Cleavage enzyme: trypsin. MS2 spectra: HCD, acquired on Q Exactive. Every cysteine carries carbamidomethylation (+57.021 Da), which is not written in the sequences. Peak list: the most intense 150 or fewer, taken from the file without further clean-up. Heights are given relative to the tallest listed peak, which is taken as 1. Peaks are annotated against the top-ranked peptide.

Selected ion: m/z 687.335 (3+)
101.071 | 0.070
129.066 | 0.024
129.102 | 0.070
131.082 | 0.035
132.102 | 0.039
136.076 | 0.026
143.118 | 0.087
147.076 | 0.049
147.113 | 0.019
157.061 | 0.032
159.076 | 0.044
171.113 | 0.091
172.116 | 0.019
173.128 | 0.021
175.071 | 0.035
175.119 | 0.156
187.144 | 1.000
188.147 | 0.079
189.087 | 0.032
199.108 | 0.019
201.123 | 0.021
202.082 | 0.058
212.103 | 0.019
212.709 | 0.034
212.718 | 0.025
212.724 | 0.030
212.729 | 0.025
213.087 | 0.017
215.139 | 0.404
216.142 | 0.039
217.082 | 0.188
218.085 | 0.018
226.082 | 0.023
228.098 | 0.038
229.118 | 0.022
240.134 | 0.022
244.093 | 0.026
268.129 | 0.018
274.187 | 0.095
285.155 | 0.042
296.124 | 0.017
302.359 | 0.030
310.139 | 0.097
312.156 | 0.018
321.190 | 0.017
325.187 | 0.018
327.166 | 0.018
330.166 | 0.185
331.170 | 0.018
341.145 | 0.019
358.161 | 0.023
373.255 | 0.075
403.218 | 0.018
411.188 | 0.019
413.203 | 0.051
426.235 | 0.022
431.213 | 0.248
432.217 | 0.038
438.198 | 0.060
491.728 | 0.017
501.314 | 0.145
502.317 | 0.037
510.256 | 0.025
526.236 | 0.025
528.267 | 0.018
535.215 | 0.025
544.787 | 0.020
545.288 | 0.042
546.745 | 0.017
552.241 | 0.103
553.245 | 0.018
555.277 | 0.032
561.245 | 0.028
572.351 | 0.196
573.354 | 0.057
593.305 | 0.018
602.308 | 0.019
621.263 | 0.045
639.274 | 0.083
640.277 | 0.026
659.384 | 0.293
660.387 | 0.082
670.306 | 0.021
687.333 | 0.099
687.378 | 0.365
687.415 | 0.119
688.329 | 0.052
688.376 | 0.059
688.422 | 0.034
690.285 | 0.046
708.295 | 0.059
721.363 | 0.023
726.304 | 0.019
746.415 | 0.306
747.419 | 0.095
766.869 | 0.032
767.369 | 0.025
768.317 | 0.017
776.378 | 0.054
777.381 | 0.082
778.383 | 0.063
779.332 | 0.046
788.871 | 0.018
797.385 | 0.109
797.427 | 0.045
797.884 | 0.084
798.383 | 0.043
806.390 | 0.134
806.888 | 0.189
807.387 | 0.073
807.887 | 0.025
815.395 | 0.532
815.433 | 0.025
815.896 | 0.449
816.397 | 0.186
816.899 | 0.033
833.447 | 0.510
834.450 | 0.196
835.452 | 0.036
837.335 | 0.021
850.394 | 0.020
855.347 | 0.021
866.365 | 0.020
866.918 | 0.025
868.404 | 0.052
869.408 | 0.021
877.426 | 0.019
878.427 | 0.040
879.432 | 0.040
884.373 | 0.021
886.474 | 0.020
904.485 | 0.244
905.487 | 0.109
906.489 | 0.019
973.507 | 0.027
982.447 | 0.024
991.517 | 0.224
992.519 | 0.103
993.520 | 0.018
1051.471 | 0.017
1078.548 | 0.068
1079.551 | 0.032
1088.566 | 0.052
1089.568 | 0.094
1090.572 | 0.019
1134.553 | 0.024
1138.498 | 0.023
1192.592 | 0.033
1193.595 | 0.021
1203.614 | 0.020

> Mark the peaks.
immonium Q = 101.071 | internal SA-CO = 131.082 | internal SS-CO = 147.076 | internal SS-H2O = 157.061 | internal SA = 159.076 | internal TP-CO = 171.113 | internal TP-CO 13C = 172.116 | internal SS = 175.071 | y1 = 175.119 | a2 = 187.144 | a2 13C = 188.147 | internal DT-CO = 189.087 | internal TP = 199.108 | internal ID-CO = 201.123 | internal NS = 202.082 | internal PD = 213.087 | b2 = 215.139 | b2 13C = 216.142 | internal DT = 217.082 | internal DT 13C = 218.085 | internal ID = 229.118 | internal DQ = 244.093 | y2 = 274.187 | internal PPD = 310.139 | b3-H2O = 312.156 | y6-H2O++ = 321.190 | b3 = 330.166 | b3 13C = 331.170 | internal PDQ = 341.145 | y3 = 373.255 | a4 = 403.218 | internal DTPP = 411.188 | b4-H2O = 413.203 | b4 = 431.213 | b4 13C = 432.217 | internal PPDQ = 438.198 | y4 = 501.314 | y4 13C = 502.317 | b5-H2O = 510.256 | b5 = 528.267 | internal PPDQN = 552.241 | internal PPDQN 13C = 553.245 | y5 = 572.351 | y5 13C = 573.354 | internal PPDQNS = 639.274 | internal PPDQNS 13C = 640.277 | y6 = 659.384 | y6 13C = 660.387 | precursor+++ = 687.333 | y7 = 746.415 | y7 13C = 747.419 | y15++ = 766.869 | y15++ 13C = 767.369 | y16-H2O++ = 806.390 | y16-NH3++ = 806.888 | y16-NH3++ 13C = 807.387 | y16-NH3++ 13C2 = 807.887 | y16++ = 815.395 | y8-H2O = 815.433 | y16++ 13C = 815.896 | y16++ 13C2 = 816.397 | y16++ 13C3 = 816.899 | y8 = 833.447 | y8 13C = 834.450 | y8 13C2 = 835.452 | b8-H2O = 850.394 | b8 = 868.404 | b8 13C = 869.408 | y9-H2O = 886.474 | y9 = 904.485 | y9 13C = 905.487 | y9 13C2 = 906.489 | y10-H2O = 973.507 | b9 = 982.447 | y10 = 991.517 | y10 13C = 992.519 | y10 13C2 = 993.520 | b10-H2O = 1051.471 | y11 = 1078.548 | y11 13C = 1079.551 | b11-H2O = 1138.498 | y12 = 1192.592 | y12 13C = 1193.595

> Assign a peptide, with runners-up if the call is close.
TIDTPPDQNSSASSSAQVVR
Confidence in the match: confident

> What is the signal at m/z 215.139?
Peak m/z 215.139 -> b2: the first 2 residues (TI), charge 1+.

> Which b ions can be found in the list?
b2, b3, b4, b5, b8 and b9.